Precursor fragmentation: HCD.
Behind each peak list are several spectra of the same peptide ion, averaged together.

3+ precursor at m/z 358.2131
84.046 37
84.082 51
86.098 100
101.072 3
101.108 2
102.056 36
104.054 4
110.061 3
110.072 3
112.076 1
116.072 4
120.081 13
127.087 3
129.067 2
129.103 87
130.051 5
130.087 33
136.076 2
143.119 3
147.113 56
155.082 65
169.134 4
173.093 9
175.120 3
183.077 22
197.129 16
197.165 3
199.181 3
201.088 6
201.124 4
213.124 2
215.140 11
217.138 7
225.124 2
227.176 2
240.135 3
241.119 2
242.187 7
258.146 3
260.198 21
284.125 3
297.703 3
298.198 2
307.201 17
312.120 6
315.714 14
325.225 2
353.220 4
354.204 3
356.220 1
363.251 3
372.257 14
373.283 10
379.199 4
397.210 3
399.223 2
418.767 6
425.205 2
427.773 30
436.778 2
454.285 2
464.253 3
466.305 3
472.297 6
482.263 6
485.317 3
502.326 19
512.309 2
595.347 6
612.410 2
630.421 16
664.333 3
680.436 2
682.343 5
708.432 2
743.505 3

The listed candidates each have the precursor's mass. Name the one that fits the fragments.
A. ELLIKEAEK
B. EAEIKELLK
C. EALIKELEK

(B)

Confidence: 99%
Interpreted peaks:
84.046 immonium E-H2O
84.082 immonium K-NH3
86.098 immonium L/I
101.108 immonium K
102.056 a1
129.103 y1-H2O
130.087 y1-NH3
147.113 y1
173.093 a2
183.077 b2-H2O
199.181 LL-CO internal
201.088 b2
227.176 LL internal
240.135 KE-H2O internal
242.187 y2-H2O
258.146 KE internal
260.198 y2
307.201 y5-NH3++
312.120 b3-H2O
315.714 y5++
356.220 ELL internal
363.251 y6-H2O++
372.257 y6++
373.283 y3
425.205 b4-H2O
427.773 y7-H2O++
436.778 y7++
472.297 y8++
502.326 y4
612.410 y5-H2O
630.421 y5
682.343 b6-H2O
743.505 y6